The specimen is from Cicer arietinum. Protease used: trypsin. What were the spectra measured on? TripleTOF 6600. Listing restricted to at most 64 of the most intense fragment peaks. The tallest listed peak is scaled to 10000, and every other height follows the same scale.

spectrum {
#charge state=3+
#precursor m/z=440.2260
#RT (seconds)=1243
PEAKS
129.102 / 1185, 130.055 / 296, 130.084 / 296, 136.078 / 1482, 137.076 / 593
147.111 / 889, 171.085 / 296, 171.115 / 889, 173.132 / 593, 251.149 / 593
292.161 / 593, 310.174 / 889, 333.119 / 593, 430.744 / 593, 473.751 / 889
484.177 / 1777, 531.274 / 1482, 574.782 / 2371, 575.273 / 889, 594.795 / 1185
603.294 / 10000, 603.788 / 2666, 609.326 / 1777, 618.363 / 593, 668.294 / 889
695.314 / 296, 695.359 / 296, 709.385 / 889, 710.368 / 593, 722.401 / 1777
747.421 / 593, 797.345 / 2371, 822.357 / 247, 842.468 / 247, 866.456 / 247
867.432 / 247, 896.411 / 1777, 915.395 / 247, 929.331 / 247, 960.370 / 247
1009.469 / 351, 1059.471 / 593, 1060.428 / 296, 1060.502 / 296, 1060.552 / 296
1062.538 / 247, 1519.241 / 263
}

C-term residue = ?
Residue: lysine (K).

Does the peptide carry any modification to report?
Nope.

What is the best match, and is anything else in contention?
{"IGSDSHLAEVYK": "99%"}

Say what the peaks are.
y(1)+	147.111
y(2)+	310.174
y(5)+	609.326
y(6)+	722.401
y(8)++	473.751
y(9)++	531.274
y(10)++	574.782
y(11)++	603.294
b(2)+	171.115
y(1)-H2O+	129.102
y(1)-NH3+	130.084
internal HL	251.149
imm. Y	136.078

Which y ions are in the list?
y1, y2, y5, y6, y8, y9, y10 and y11.